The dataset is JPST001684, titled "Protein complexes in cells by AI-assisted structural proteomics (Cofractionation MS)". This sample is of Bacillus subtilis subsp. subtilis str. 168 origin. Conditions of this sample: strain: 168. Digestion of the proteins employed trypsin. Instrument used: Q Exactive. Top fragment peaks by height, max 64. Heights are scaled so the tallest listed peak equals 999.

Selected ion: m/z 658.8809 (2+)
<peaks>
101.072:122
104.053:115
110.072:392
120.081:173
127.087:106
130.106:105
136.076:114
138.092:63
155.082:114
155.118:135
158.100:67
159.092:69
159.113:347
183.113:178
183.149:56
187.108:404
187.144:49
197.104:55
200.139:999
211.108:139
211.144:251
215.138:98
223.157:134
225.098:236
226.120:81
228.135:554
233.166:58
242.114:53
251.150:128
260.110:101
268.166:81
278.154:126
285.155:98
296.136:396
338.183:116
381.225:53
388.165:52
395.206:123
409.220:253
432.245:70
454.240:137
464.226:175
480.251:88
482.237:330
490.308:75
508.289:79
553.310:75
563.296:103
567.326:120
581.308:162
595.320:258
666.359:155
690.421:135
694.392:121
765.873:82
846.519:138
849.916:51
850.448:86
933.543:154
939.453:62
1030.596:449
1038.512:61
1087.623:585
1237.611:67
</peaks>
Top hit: ITGPGNIYVALAK
Confidence: uncertain
Peak assignments: immonium Y at 136.076, a2 at 187.144, y2-H2O at 200.139, b2 at 215.138